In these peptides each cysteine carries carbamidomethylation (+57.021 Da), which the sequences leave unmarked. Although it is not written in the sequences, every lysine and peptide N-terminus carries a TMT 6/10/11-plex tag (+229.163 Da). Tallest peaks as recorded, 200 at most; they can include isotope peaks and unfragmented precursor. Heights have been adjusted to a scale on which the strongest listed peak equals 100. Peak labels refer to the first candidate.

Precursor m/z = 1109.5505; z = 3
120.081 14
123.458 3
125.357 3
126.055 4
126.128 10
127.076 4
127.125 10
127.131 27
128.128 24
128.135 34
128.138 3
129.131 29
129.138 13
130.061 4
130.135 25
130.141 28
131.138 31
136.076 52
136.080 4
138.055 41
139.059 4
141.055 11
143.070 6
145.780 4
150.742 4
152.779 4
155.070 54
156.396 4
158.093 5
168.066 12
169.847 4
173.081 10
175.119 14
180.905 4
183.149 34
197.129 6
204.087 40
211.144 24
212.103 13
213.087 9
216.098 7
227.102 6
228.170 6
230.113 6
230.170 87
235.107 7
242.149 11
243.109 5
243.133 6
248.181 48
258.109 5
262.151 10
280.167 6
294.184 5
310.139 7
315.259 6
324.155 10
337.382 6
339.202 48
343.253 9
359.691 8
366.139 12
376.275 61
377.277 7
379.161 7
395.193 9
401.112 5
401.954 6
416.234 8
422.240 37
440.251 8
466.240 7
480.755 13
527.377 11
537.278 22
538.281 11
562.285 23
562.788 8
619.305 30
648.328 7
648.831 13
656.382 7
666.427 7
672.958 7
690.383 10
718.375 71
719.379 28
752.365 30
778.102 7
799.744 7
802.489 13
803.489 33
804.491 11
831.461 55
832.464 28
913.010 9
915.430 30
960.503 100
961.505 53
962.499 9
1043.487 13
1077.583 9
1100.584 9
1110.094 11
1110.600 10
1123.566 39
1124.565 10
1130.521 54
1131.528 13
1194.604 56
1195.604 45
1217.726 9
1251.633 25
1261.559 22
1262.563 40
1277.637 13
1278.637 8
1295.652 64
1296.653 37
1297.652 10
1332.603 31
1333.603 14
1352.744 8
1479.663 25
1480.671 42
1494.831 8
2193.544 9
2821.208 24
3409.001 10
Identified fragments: {"175.119": "y1+", "262.151": "y2+", "466.240": "y4+", "537.278": "y5+", "752.365": "y7+", "915.430": "y8+", "1043.487": "y9+", "1130.521": "y10+", "1261.559": "y11+", "1332.603": "y12+", "1479.663": "y13+", "619.305": "b4+", "718.375": "b5+", "831.461": "b6+", "960.503": "b7+", "1123.566": "b8+", "1194.604": "b9+", "1295.652": "b10+", "158.093": "y1-NH3+", "1277.637": "b10-H2O+", "690.383": "a5+", "183.149": "int PL-CO", "211.144": "int PL", "212.103": "int QT-H2O", "216.098": "int SQ", "230.113": "int QT", "235.107": "int YA", "242.149": "int LQ", "243.133": "int LE", "339.202": "int PLQ", "379.161": "int SQY", "440.251": "int TPLQ", "120.081": "immonium F", "136.076": "immonium Y", "230.170": "whole tag", "126.128": "reporter", "127.125": "reporter", "127.131": "reporter", "128.128": "reporter", "128.135": "reporter", "128.138": "reporter", "129.131": "reporter", "129.138": "reporter", "130.135": "reporter", "130.141": "reporter", "131.138": "reporter", "538.281": "y5+ isotope", "719.379": "b5+ isotope", "832.464": "b6+ isotope", "961.505": "b7+ isotope", "962.499": "b7+ 2nd isotope", "1124.565": "b8+ isotope", "1131.528": "y10+ isotope", "1195.604": "b9+ isotope", "1278.637": "b10-H2O+ isotope", "1296.653": "b10+ isotope", "1297.652": "b10+ 2nd isotope", "1333.603": "y12+ isotope", "1480.671": "y13+ isotope"}
Peptide candidates: {"AGTCVLEYATPLQTLFAMSQYSQAGFSR": "99%"}
Mods: only the fixed ones
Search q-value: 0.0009
Organism: Homo sapiens
Stretches of unproven order: A1-C4, P11-L15, S22-Q23, G25-F26

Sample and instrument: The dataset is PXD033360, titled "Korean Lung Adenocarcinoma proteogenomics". Sample: Homo sapiens. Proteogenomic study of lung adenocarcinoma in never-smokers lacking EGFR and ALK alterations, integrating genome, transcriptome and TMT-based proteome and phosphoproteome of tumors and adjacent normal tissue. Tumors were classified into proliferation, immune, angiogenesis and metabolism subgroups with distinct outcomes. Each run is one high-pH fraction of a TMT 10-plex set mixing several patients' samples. The sample: material: lung tissue; clinical group: never-smoker lung adenocarcinoma without EGFR or ALK alteration; extract: tryptic peptides, high-pH reversed-phase fraction, global proteome; fraction: 2. Digested with trypsin. Peptides were fragmented with HCD and the spectra were recorded on Q Exactive.